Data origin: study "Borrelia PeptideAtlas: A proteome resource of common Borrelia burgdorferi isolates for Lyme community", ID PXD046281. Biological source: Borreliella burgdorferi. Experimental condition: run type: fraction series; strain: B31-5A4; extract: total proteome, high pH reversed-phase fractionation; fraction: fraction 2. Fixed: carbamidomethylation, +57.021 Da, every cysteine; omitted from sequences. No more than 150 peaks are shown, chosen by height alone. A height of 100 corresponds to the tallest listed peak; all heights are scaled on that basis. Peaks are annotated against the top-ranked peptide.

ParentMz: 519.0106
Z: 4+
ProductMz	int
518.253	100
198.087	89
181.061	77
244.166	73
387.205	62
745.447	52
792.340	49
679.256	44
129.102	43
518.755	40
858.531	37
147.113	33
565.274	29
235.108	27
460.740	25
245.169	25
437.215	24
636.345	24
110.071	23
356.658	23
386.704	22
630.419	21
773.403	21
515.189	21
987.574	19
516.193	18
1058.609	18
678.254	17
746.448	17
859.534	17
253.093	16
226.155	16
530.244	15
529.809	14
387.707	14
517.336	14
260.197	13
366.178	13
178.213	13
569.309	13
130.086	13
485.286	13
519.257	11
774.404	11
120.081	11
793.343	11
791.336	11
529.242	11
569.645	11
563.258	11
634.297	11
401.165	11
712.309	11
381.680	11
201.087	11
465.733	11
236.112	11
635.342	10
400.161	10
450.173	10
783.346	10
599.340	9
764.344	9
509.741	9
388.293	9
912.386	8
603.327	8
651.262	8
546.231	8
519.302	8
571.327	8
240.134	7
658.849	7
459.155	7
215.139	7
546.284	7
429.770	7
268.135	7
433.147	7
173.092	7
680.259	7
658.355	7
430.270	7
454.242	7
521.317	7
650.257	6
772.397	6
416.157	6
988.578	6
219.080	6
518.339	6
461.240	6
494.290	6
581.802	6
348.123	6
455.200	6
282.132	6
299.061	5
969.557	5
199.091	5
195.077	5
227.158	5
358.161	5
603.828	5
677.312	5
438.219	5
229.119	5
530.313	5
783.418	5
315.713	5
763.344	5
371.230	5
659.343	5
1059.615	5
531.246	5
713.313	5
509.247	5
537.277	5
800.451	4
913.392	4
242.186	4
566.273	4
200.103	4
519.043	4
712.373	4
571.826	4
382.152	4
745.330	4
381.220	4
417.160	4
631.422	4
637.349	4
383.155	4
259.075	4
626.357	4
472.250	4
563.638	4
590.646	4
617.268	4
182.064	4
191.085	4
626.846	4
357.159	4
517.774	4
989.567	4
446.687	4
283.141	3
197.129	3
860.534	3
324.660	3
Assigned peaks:
y(1): 147.113
y(2): 260.197
y(3): 388.293
y(4): 517.336
y(5): 630.419
y(5)^2+: 315.713
y(6): 745.447
y(7): 858.531
y(7)^2+: 429.770
y(8): 987.574
y(8)^2+: 494.290
y(9): 1058.609
y(9)^2+: 529.809
y(10)^2+: 603.327
y(15)^3+: 590.646
y(1)-18: 129.102
y(1)-17: 130.086
y(2)-18: 242.186
y(8)-18: 969.557
y(8)-18^2+: 485.286
y(10)-64^2+: 571.327
y(11)-18^2+: 658.355
y(11)-17^2+: 658.849
b(5)-18: 651.262
int(M(ox)AE): 348.123
int(EID): 358.161
int(HDL): 366.178
int(LEK): 371.230
int(HDLA): 437.215
imm H: 110.071
y(7)^2+ isotope: 430.270
int(HDLA) isotope: 438.219
y(4) isotope: 518.339
y(9)^2+ isotope: 530.313
y(10)-64^2+ isotope: 571.826
y(10)^2+ isotope: 603.828
y(5) isotope: 631.422
y(11)-17^2+ isotope: 659.343
y(6) isotope: 746.448
y(7) isotope: 859.534
y(7) 2nd isotope: 860.534
y(8) isotope: 988.578
y(8) 2nd isotope: 989.567
y(9) isotope: 1059.615
Possible sequences:
#1 (ac)-NM(ox)HDLAQM(ox)AEIDLEKIK [probable, 90%]
PTMs: acetylation on the N-terminus, oxidation on M2 and oxidation on M8
Molecular formula: C87H145N23O31S2
Theoretical neutral mass: 2071.9918 Da
Precursor error: +10.3 ppm
Neutral mass: 2072.013 Da
Order not shown by the fragments: N1-M2, H3-Q7